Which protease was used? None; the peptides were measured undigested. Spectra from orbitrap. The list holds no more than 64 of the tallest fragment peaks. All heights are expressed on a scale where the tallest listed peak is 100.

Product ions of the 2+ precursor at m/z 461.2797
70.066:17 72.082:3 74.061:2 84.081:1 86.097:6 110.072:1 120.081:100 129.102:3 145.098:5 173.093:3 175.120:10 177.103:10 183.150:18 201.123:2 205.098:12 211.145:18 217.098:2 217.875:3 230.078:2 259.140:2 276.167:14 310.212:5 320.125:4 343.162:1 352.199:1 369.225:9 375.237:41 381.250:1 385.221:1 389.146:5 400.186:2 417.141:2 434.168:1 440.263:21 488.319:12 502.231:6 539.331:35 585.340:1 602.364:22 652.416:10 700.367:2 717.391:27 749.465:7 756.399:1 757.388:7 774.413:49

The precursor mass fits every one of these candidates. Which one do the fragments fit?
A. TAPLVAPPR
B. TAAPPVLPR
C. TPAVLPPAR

A

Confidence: almost certain
Annotated peaks:
175.120  y1 +R
369.225  y3 +PP
440.263  y4 +A
539.331  y5 +V
652.416  y6 +L
749.465  y7 +P
375.237  y7(2+)
173.093  b2 +TA
352.199  y3-NH3
74.061  a1
145.098  a2
310.212  int PLV
381.250  int APLV
70.066  immonium P
72.082  immonium V
86.097  immonium L/I